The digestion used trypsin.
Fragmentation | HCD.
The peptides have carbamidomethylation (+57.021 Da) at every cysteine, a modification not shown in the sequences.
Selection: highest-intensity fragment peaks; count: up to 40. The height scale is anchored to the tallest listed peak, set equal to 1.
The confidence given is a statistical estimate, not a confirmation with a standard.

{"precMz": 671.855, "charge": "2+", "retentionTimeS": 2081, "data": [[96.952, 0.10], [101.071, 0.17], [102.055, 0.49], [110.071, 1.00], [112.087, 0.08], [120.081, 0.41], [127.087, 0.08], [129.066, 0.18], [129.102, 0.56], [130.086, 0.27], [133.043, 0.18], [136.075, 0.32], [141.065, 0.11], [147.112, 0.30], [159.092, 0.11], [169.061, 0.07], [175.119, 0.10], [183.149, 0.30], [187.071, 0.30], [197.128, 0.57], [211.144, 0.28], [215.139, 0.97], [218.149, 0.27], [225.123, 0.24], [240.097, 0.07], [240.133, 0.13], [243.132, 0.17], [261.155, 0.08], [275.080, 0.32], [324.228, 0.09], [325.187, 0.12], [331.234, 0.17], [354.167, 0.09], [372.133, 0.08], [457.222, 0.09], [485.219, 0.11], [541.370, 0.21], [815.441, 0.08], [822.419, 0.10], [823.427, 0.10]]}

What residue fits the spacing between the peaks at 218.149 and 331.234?
The gap equals 113.085 and corresponds to leucine or isoleucine (L/I), which has a residue mass of 113.084.

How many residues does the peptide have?
12 residues.

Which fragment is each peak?
a1: 102.055
y1-H2O: 129.102
y1-NH3: 130.086
C(cam) immonium: 133.043
y1: 147.112
a2: 215.139
y2: 218.149
b2-H2O: 225.123
b2: 243.132
internal PII: 324.228
internal NPI: 325.187
y3: 331.234
b3-H2O: 354.167
internal CNP: 372.133
internal CNPI: 485.219
y5: 541.370
y7: 815.441

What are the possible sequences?
ELEGVCNPIIAK, probability 0.99

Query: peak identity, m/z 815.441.
It is y7 at m/z 815.441: the last 7 residues (CNPIIAK), charge 1+.

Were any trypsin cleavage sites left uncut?
Missed cleavages: none.

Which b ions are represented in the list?
b2.

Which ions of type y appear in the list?
y1, y2, y3, y5 and y7.